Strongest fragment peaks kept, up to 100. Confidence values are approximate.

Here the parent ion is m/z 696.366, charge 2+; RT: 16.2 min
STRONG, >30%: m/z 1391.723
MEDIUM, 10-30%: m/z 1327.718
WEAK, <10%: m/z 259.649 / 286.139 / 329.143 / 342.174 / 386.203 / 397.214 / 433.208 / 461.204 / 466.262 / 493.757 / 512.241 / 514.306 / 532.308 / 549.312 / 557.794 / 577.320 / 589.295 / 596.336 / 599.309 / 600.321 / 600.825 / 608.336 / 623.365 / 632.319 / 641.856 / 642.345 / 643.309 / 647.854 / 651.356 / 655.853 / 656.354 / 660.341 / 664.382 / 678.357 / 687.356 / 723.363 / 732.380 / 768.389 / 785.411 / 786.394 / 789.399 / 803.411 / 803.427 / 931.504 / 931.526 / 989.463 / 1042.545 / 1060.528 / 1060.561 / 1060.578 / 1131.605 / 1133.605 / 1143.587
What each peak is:
a4: 433.208
b4: 461.204
y8++: 466.262
y4-H2O: 514.306
y4: 532.308
y10-NH3++: 557.794
b5: 589.295
b6-CH4SO: 596.336
b6-NH3: 643.309
b6: 660.341
p-H2O++: 687.356
y6: 732.380
y7-H2O: 785.411
y7-NH3: 786.394
y7: 803.427
y8: 931.526
b9: 989.463
y9-H2O: 1042.545
y9: 1060.561
y10: 1131.605
p: 1391.723
Interpretation: M(ox)LAEKAEAEQKK
Estimated confidence: high
Also possible: -
PTMs: oxidation on M1
Formula: C58H102N16O21S
Calculated monoisotopic mass: 1390.7126 Da
Share of listed intensity explained: 65%
Cleavages seen: 7 of 11
Source protein: peptidylprolyl isomerase (D1632_09790, A0A3M7LFE4)
Protein positions: 212-223
Taxon: Chryseobacterium nematophagum
Order taken from the database: M1-L2, E7-A8, Q10-K12

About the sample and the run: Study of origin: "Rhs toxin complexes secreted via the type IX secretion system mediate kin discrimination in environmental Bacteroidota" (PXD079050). Organism(s): Chryseobacterium nematophagum. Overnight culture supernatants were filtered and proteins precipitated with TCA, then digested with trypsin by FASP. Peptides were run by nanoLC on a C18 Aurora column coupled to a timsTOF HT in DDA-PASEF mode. Sample conditions: material: culture supernatant (secreted proteins); genotype: wild type; time: overnight culture; extract: TCA precipitation. Enzyme: trypsin. Mass spectrometer: timsTOF HT.